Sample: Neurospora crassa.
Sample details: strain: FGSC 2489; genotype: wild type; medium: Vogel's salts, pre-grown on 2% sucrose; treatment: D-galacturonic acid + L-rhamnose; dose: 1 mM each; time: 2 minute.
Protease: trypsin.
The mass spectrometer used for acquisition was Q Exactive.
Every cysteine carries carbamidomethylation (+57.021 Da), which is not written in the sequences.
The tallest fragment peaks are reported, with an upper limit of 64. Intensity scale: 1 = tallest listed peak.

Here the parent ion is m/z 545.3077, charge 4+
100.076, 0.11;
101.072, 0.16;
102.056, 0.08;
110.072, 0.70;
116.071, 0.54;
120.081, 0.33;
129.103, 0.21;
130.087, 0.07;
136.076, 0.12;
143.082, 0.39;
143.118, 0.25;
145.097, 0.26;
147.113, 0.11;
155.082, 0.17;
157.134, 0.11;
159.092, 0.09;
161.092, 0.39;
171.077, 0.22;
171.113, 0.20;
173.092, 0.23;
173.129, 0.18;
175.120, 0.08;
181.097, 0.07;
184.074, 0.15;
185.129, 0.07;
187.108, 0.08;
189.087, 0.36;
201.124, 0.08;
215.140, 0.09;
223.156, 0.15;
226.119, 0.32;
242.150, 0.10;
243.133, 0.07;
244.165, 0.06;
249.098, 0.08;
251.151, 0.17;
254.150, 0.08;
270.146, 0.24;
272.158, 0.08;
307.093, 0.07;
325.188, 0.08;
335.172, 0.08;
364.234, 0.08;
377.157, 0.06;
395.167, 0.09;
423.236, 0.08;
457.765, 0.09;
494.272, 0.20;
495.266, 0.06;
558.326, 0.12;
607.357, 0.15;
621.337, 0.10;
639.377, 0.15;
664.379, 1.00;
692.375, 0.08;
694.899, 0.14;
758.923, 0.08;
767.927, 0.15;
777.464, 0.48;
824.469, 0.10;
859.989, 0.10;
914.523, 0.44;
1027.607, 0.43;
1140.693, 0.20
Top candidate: STVATALEQHLLHIGLAAYR(+14.02)
Probability: 70%
Could also be: something unlisted [30%]
Observed mass: 2177.202 Da
What each peak is: 664.379 = y6, 110.072 = imm H, 777.464 = y7, 914.523 = y8, 1027.607 = y9, 161.092 = a2, 143.082 = int AA, 189.087 = b2, 145.097 = int AT-CO, 143.118 = int VA-CO, 270.146 = b3-H2O, 173.092 = int AT, 171.077 = b2-H2O, 1140.693 = y10, 171.113 = int VA, 494.272 = y4, 173.129 = int TV-CO, 155.082 = int AT-H2O, 251.151 = int HL, 101.072 = imm Q, 639.377 = y11^2, 223.156 = int HL-CO, 767.927 = y13^2, 607.357 = y5, 694.899 = y12-NH3^2, 136.076 = imm Y, 157.134 = int AL-CO, 824.469 = y14^2, 242.150 = int GLA, 859.989 = y15^2, 395.167 = int EQH, 457.765 = y8^2, 215.140 = int LE-CO, 423.236 = y3, 201.124 = int TV, 335.172 = y2-NH3, 692.375 = b13-H2O^2, 758.923 = y13-H2O^2, 364.234 = int HLL, 102.056 = imm E, 185.129 = int AL, 243.133 = int LE, 377.157 = int EQH-H2O